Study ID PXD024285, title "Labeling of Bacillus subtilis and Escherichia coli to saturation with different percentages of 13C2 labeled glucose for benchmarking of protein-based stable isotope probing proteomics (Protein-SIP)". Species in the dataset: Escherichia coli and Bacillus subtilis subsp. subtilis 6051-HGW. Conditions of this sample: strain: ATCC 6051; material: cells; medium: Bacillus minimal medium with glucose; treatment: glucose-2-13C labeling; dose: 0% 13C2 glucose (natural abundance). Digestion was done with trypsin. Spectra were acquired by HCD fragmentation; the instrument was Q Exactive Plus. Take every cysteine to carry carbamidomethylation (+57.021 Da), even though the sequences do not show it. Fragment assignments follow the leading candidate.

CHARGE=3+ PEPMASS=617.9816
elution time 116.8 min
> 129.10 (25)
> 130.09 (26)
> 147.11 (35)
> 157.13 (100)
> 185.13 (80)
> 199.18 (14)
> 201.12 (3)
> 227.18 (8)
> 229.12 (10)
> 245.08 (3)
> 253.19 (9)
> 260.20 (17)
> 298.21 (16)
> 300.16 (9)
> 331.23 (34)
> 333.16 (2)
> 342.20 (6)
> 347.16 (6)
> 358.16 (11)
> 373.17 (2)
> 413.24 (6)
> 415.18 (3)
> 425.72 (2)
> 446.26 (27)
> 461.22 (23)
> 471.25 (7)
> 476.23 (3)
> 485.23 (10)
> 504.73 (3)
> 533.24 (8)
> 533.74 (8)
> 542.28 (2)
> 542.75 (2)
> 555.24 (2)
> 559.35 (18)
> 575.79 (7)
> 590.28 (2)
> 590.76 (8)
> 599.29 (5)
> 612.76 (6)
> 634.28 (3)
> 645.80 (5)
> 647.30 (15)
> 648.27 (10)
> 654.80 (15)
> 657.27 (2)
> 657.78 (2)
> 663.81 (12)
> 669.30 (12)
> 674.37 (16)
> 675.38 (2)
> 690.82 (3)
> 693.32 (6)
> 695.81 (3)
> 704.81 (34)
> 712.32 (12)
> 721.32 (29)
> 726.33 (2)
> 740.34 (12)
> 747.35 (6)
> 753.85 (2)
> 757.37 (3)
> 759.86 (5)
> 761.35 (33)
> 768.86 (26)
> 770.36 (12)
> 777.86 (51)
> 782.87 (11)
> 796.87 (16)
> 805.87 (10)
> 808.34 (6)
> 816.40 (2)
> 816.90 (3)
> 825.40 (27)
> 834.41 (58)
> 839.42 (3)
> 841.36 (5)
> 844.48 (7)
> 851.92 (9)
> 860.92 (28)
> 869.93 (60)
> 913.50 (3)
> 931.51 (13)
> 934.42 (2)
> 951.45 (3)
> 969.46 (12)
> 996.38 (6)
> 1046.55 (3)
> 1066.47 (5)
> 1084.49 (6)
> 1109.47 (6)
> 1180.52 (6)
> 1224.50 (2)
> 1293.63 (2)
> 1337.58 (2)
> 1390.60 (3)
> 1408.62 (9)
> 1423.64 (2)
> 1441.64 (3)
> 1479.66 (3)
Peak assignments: 129.10: y_1-H2O, 130.09: y_1-NH3, 147.11: y_1, 157.13: a_2, 185.13: b_2, 199.18: int. IL-CO, 201.12: int. LD-CO, 227.18: int. IL, 229.12: int. LD, 245.08: int. DE, 260.20: y_2, 298.21: b_3, 300.16: int. IDA, 331.23: y_3, 342.20: int. ILD, 358.16: int. LDE, 373.17: int. SGLD, 413.24: int. AILD, 415.18: int. DIDA, 446.26: y_4, 471.25: int. ILDE, 533.74: y_10-H2O++, 542.75: y_10++, 559.35: y_5, 590.28: y_11-H2O++, 599.29: y_11++, 654.80: y_12-H2O++, 663.81: y_12++, 674.37: y_6, 712.32: y_13-H2O++, 721.32: y_13++, 768.86: y_14-H2O++, 777.86: y_14++, 825.40: y_15-H2O++, 834.41: y_15++, 844.48: y_8, 860.92: y_16-H2O++, 869.93: y_16++, 913.50: y_9-H2O, 931.51: y_9, 1066.47: y_10-H2O, 1084.49: y_10, 1441.64: y_13
Likeliest peptide: IAILDEIDSGLDIDALK and a calcium ion in place of two protons (+37.947 Da), position not fixed by the fragments, highly likely, 90%
From protein: Vegetative protein 296 (sufC, P80866) | Protein positions: 168-184 | Observed mass: 1850.923 Da